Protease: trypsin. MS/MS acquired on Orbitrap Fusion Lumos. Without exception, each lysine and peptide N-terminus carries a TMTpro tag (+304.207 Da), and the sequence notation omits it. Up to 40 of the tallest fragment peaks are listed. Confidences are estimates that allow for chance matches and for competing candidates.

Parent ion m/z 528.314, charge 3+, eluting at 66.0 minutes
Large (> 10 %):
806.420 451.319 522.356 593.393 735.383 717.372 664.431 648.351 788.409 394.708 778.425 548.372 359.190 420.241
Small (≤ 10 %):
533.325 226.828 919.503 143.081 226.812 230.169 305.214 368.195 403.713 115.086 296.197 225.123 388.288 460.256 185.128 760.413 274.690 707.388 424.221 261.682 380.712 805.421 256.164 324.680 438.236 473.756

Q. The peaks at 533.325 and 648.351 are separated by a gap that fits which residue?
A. The gap amounts to 115.026; the matching residue is aspartate (D) at residue mass 115.027.

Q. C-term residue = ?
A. The residue is lysine (K).

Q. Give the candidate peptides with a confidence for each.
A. DLDSAIAAAK
How sure: 99%

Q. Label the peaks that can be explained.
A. 451.32 -> y1; 522.36 -> y2; 261.68 -> y2++; 593.39 -> y3; 664.43 -> y4; 420.24 -> b1; 533.33 -> b2; 648.35 -> b3; 735.38 -> b4; 806.42 -> b5; 919.50 -> b6; 717.37 -> b4-H2O; 788.41 -> b5-H2O; 707.39 -> a4; 778.43 -> a5; 115.09 -> internal-AA-CO; 143.08 -> internal-AA; 185.13 -> internal-AI; 256.16 -> internal-AIA; 305.21 -> tag ion

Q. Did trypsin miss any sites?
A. It has none.

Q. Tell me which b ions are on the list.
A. b1, b2, b3, b4, b5 and b6.

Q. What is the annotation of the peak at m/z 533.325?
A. The peak at m/z 533.325 is assigned to b2, which represents the first 2 residues (DL), charge 1+.